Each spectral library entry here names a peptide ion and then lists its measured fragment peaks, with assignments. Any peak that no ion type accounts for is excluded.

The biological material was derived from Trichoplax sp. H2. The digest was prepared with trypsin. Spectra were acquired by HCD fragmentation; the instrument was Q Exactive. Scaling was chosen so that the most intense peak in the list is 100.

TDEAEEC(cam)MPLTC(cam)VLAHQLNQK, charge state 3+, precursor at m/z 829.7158
(189.087,25) a2
(199.071,7) b2-H2O
(217.082,100) b2
(258.143,7) y2-NH3
(316.114,16) internal-DEA
(328.114,19) b3-H2O
(330.128,12) internal-EAE
(346.123,39) b3
(389.214,16) y3
(399.150,6) b4-H2O
(401.112,7) internal-EEC(cam)-H2O
(417.160,23) b4
(419.123,7) internal-EEC(cam)
(546.203,12) b5
(630.359,12) y5
(656.354,10) y11^2
(752.902,6) y13-NH3^2
(761.413,74) y13^2
(767.412,22) y6
(826.933,13) y14^2
(838.449,20) y7
(906.945,15) y15^2
(907.446,24) y15^2 M+1
(951.536,16) y8
(971.478,23) y16^2
(1071.504,7) y18^2
(1072.011,12) y18^2 M+1
(1210.640,6) y10
(1521.824,27) y13
Match probability: 99%

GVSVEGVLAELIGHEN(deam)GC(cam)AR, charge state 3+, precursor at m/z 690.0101
(157.096,49) b2
(159.112,99) internal-VS-CO
(169.096,9) internal-VS-H2O
(171.112,8) internal-IG
(175.118,13) y1
(185.128,9) internal-LA
(187.071,16) internal-EG
(187.107,39) internal-VS
(201.085,8) internal-AE
(201.122,13) internal-VE-CO
(226.117,65) b3-H2O
(229.116,13) internal-VE
(244.128,46) b3
(270.180,14) internal-GVL
(286.138,26) internal-VEG
(314.169,26) internal-LAE
(316.148,9) internal-SVE
(325.185,33) b4-H2O
(341.216,6) internal-GVLA
(373.169,15) internal-SVEG
(422.668,8) y7^2
(444.244,11) a5
(451.179,10) y8^2
(454.227,18) b5-H2O
(463.205,73) y4
(472.236,8) b5
(507.721,11) y9^2
(511.249,7) b6-H2O
(564.263,14) y10^2
(578.231,42) y5
(628.783,16) y11^2
(664.300,35) y12^2
(707.273,26) y6
(720.844,44) y13^2
(770.381,10) y14^2
(798.888,60) y15^2
(844.332,27) y7
(854.407,15) y16-H2O^2
(854.906,18) y16-H2O^2 M+1
(863.409,65) y16^2
(901.352,100) y8
(912.948,12) y17^2
(913.441,15) y17^2 M+1
(956.459,25) y18^2
(1014.436,39) y9
(1127.519,24) y10
(1256.563,19) y11
(1327.600,16) y12
(1440.690,8) y13
Match probability: 99%